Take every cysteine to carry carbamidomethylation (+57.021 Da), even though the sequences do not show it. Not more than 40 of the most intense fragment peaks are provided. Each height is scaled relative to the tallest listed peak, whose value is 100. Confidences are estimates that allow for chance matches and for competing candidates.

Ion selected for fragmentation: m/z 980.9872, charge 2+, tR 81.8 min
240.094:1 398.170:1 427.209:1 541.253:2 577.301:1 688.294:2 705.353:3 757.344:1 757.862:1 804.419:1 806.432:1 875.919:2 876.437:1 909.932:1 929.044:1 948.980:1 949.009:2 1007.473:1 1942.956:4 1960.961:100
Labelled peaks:
mz,ion
577.301,y5
705.353,y6 +Q
804.419,y7 +V
875.919,y15^2
427.209,b4
541.253,b5 +N
688.294,b6 +M[Oxidation]
948.980,parent-64^2
1960.961,parent
Peptide candidates: {"PISENM[Oxidation]VQEIVQEVMAK": "fairly high, 90%"}
PTMs: oxidation on M6
Error: -2.4 ppm
Bond coverage: 7 of 16
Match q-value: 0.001
Precursor neutral mass: 1959.960 Da

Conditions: The proteins were cleaved with trypsin.